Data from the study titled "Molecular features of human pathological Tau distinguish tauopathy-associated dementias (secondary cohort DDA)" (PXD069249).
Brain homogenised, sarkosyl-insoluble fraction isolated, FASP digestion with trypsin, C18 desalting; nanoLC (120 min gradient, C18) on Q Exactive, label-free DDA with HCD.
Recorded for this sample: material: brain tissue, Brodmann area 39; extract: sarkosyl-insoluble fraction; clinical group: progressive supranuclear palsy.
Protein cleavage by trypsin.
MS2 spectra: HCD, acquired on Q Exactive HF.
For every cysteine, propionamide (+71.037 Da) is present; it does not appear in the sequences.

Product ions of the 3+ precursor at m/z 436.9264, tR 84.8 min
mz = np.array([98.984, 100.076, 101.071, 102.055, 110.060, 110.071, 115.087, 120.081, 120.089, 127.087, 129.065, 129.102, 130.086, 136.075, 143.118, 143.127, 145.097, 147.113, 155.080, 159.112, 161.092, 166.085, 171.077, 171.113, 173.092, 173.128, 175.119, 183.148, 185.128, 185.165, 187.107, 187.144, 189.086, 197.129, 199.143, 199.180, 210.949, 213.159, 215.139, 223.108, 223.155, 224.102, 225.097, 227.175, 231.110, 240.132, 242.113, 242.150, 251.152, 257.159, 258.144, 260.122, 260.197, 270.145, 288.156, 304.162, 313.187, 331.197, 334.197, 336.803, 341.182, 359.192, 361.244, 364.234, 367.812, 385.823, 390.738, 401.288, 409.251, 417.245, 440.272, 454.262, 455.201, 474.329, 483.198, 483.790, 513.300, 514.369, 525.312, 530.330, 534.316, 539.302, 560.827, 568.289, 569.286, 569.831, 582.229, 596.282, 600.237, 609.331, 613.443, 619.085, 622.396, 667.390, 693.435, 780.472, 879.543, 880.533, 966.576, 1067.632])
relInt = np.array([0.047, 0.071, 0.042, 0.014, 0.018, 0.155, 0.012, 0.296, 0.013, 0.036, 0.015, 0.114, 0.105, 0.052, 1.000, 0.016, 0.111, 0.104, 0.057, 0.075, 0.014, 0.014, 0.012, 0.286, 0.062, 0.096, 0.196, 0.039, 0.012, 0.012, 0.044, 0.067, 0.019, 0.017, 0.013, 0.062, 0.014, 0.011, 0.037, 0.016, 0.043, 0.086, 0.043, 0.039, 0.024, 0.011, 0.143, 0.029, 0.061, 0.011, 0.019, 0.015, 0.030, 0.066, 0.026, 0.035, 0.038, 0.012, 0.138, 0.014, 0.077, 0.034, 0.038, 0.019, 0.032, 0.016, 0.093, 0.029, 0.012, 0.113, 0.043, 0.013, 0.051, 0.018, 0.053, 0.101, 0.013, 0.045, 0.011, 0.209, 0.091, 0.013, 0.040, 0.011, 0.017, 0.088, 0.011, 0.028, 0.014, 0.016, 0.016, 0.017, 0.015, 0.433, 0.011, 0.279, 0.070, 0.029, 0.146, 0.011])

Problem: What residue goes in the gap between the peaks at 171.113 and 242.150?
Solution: Taking the difference yields 71.037, in agreement with alanine (A), residue mass 71.037.

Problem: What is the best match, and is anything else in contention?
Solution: AVATSVLHLLER (prob. 99%)

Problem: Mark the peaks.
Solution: 102.055 = immonium E; 110.071 = immonium H; 143.118 = a2; 145.097 = int. AT-CO; 155.080 = int. AT-H2O; 159.112 = int. SV-CO; 161.092 = int. TS-CO; 171.077 = int. TS-H2O; 171.113 = b2; 173.092 = int. AT; 175.119 = y1; 185.165 = int. VL-CO; 187.107 = int. SV; 189.086 = int. TS; 199.180 = int. LL-CO; 213.159 = int. VL; 223.155 = int. LH-CO; 227.175 = int. LL; 242.113 = int. ATS-H2O; 242.150 = b3; 251.152 = int. LH; 257.159 = y4-NH3++; 260.122 = int. ATS; 270.145 = int. TSV-H2O; 288.156 = int. TSV; 304.162 = y2; 334.197 = y5++; 359.192 = int. VATS; 364.234 = int. LHL; 390.738 = y6++; 417.245 = y3; 440.272 = y7++; 483.790 = y8++; 513.300 = y4-NH3; 525.312 = y9-H2O++; 530.330 = y4; 534.316 = y9++; 560.827 = y10-H2O++; 569.831 = y10++; 667.390 = y5; 780.472 = y6; 879.543 = y7; 966.576 = y8; 1067.632 = y9

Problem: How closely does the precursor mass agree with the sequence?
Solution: Using the theoretical m/z of 436.9260, one obtains an error of +0.9 ppm.

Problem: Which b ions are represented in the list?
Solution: b2 and b3.